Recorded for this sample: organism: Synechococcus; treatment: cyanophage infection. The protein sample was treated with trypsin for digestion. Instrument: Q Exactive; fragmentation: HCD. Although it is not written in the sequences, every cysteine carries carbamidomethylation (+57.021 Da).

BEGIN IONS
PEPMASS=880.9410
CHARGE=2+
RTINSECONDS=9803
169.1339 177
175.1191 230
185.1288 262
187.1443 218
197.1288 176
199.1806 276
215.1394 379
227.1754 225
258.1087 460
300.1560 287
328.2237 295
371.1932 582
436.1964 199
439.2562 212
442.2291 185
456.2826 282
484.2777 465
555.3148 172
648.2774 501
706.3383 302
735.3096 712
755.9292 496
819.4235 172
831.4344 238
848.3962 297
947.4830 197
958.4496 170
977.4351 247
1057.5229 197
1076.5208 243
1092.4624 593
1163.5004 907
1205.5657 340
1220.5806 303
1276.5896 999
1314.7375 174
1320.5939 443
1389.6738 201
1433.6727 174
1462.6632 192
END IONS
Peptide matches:
1) TLLIDCDVIQADAGTR | 90%
Modified residues: only the fixed ones
Chemical formula: C73H125N21O27S
Calculated monoisotopic mass: 1759.8774 Da
Precursor error: -5.7 ppm
Stretches of unproven order: T1-L2, C6-V8, I9-T15
Ions assigned: y1 175.1191 | a2 187.1443 | b2-H2O 197.1288 | b2 215.1394 | b3 328.2237 | y8 831.4344 | y11 1205.5657 | y12 1320.5939 | y13 1433.6727
Further peaks fit a co-eluting peptide: AGELLLADEISPDTCR (2+, m/z 880.43): b3 258.1087 | b4 371.1932 | y3 436.1964 | b5 484.2777 | y5 648.2774 | y6 735.3096 | y7 848.3962 | y8 977.4351 | y9 1092.4624 | y10 1163.5004 | y11 1276.5896 | y12 1389.6738